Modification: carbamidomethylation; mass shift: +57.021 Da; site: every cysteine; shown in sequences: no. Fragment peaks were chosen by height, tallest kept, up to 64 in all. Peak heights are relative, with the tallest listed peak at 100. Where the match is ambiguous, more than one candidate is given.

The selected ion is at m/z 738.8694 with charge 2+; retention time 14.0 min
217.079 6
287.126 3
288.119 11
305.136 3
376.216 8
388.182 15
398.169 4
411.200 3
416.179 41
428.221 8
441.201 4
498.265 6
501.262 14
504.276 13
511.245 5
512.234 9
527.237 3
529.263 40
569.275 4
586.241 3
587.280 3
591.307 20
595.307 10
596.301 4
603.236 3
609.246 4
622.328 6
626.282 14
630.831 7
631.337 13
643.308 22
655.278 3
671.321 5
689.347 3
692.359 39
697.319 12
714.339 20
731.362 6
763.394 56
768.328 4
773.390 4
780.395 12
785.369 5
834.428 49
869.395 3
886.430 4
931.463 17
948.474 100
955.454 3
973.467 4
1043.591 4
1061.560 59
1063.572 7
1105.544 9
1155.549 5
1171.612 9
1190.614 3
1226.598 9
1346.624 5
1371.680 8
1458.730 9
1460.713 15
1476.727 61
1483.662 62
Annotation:
- y3 +TQK, 376.216
- y4 +Q, 504.276
- y5 +S, 591.307
- y6 +T, 692.359
- y7 +A, 763.394
- y8 +A, 834.428
- y9 +N, 948.474
- y10 +I, 1061.560
- y11²⁺ +Q, 595.307
- y12²⁺ +A, 630.831
- b2 +TD, 217.079
- b3 +A, 288.119
- b4 +Q, 416.179
- b5 +I, 529.263
- b6 +N, 643.308
- b7 +A, 714.339
- b8 +A, 785.369
- b9 +T, 886.430
- b10 +S, 973.467
- y9-NH3, 931.463
- y11-H2O, 1171.612
- y12-NH3²⁺, 622.328
- b4-H2O, 398.169
- b5-H2O, 511.245
- b5-NH3, 512.234
- b6-NH3, 626.282
- b7-NH3, 697.319
- b9-NH3, 869.395
- b10-H2O, 955.454
- a4, 388.182
- parent, 1476.727
Leading candidate: TDAQINAATSQTQK 99%
Elemental formula: C59H101N19O25
Error: +1.8 ppm
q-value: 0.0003
Termini: one end was not made by the enzyme
Residues the ladder does not order: T1-D2, T12-K14

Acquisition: This sample is of Flavobacterium johnsoniae origin. Enzyme: trypsin. Instrument used: timsTOF Pro.